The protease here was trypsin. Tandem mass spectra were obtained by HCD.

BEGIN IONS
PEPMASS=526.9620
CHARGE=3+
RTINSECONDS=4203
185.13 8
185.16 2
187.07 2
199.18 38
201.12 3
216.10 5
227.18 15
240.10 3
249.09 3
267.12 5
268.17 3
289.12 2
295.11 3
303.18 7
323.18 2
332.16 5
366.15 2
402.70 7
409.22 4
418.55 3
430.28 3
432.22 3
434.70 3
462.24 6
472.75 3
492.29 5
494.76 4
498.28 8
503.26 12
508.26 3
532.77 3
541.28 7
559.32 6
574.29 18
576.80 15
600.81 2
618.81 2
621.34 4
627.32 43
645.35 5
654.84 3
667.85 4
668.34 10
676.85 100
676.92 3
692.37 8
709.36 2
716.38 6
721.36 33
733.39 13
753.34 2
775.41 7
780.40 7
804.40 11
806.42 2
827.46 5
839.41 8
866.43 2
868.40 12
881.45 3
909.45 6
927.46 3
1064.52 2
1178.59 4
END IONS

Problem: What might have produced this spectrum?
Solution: LIVTAHNRDEAIAR
Probability correct: 0.99
Lower-ranked matches: none found

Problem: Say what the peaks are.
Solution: 185.13 = internal AI; 199.18 = a_2; 201.12 = internal VT; 227.18 = b_2; 409.22 = internal VTAH; 418.55 = y_11^3; 430.28 = y_4; 472.75 = y_8^2; 532.77 = y_9-17^2; 541.28 = y_9^2; 559.32 = y_5; 576.80 = y_10^2; 618.81 = y_11-17^2; 627.32 = y_11^2; 667.85 = y_12-18^2; 668.34 = y_12-17^2; 676.85 = y_12^2; 733.39 = y_13^2; 927.46 = y_8-17; 1064.52 = y_9-17
Probably co-isolated: SQM(+15.99)AEGFLR, 2+, precursor 527.75. Ions: 216.10 = b_2; 492.29 = y_4; 621.34 = y_5; 692.37 = y_6; 839.41 = y_7